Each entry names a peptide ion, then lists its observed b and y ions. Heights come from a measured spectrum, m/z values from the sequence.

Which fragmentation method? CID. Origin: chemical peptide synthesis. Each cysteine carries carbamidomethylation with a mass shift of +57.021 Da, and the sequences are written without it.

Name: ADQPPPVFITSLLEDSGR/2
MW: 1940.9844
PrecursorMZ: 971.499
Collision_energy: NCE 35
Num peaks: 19
319.172 1 y3
563.242 2 y5
676.326 3 y6
717.385 2 y13++
765.912 4 y14++
789.410 1 y7
814.438 100 y15++
852.425 3 b8
876.442 3 y8
878.467 5 y16++
935.981 2 y17++
977.490 4 y9
1090.574 5 y10
1237.642 8 y11
1266.673 2 b12
1379.757 2 b13
1433.763 3 y13
1530.816 11 y14
1627.869 9 y15

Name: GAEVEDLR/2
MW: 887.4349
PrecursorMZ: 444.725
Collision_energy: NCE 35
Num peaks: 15
129.066 7 b2
175.119 13 y1
258.108 29 b3
266.640 3 y4++
288.203 25 y2
357.177 42 b4
380.695 53 y6++
403.230 32 y3
416.214 5 y7++
486.219 16 b5
532.273 100 y4
601.246 12 b6
631.341 77 y5
714.330 6 b7
760.384 23 y6

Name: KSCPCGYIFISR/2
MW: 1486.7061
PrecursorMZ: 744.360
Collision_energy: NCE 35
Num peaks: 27
262.151 4 y2
345.639 2 b6++
375.235 4 y3
376.165 9 b3
473.218 2 b4
483.712 2 b8++
508.255 3 y8++
522.303 19 y4
557.246 34 b9++
613.788 6 b10++
633.248 1 b5
635.388 12 y5
636.797 37 y10++
657.305 12 b11++
680.313 29 y11++
690.270 7 b6
798.451 4 y6
853.333 5 b7
855.472 18 y7
966.417 4 b8
1015.503 8 y8
1112.556 100 y9
1113.486 41 b9
1226.570 4 b10
1272.586 16 y10
1313.602 4 b11
1359.618 30 y11

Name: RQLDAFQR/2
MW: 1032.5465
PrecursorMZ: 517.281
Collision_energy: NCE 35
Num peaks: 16
175.119 24 y1
257.143 2 b4++
285.167 6 b2
303.178 6 y2
366.195 2 b6++
398.251 16 b3
430.225 3 b7++
450.246 5 y3
513.278 100 b4
521.283 42 y4
584.315 32 b5
636.310 13 y5
731.383 41 b6
749.394 16 y6
859.442 49 b7
877.453 43 y7

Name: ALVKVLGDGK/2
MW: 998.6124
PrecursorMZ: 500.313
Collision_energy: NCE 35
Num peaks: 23
147.113 1 y1
185.128 19 b2
204.134 55 y2
256.184 5 b5++
284.197 10 b3
312.726 2 b6++
319.161 4 y3
341.237 8 b7++
358.719 9 y7++
376.183 25 y4
408.253 65 y8++
412.292 17 b4
427.261 9 b9++
464.795 24 y9++
489.267 30 y5
511.360 14 b5
588.335 59 y6
624.444 18 b6
681.466 13 b7
716.430 56 y7
796.493 100 b8
815.499 35 y8
853.514 8 b9